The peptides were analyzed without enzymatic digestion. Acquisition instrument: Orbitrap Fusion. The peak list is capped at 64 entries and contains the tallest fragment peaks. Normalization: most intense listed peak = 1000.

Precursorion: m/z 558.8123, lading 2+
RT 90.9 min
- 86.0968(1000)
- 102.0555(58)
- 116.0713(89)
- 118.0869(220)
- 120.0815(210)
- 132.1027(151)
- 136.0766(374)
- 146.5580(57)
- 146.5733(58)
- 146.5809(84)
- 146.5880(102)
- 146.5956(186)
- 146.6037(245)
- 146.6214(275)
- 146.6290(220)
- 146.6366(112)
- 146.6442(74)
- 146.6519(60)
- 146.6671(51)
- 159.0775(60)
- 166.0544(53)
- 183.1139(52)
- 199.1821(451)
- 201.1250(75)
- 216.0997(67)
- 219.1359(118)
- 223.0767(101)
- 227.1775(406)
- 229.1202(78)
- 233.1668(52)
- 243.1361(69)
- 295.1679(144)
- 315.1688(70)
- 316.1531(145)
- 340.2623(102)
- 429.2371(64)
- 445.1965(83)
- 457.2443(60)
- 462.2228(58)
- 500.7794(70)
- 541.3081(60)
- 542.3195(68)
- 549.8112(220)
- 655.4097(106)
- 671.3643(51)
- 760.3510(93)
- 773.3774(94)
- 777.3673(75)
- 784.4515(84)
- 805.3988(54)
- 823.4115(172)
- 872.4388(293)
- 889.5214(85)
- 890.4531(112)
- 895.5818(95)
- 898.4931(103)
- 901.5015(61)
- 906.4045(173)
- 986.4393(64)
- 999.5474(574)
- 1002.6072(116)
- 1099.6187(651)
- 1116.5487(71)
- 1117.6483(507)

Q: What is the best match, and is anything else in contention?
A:
- LIISDLENTV - almost certain, 99%

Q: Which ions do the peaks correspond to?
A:
86.10  imm L/I
102.06  imm E
118.09  y(1)
199.18  a(2)
201.13  y(2)-18
216.10  internal NT
219.14  y(2)
227.18  b(2)
229.12  internal DL
243.14  internal LE
315.17  y(3)-18
316.15  y(3)-17
340.26  b(3)
429.24  internal IISD
445.20  y(4)-17
462.22  y(4)
542.32  b(5)
549.81  p-18^2
655.41  b(6)
777.37  y(7)
784.45  b(7)
872.44  y(8)-18
890.45  y(8)
898.49  b(8)
999.55  b(9)

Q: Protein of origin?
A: Cytospin-A (SPECC1L, Q69YQ0), residues 709 to 718.

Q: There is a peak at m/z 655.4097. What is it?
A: m/z: 655.4097 | Ion: b(6) | Description: the first 6 residues (LIISDL), charge 1+

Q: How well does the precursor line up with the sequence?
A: Against the calculated m/z of 558.8110, the error is +2.4 ppm.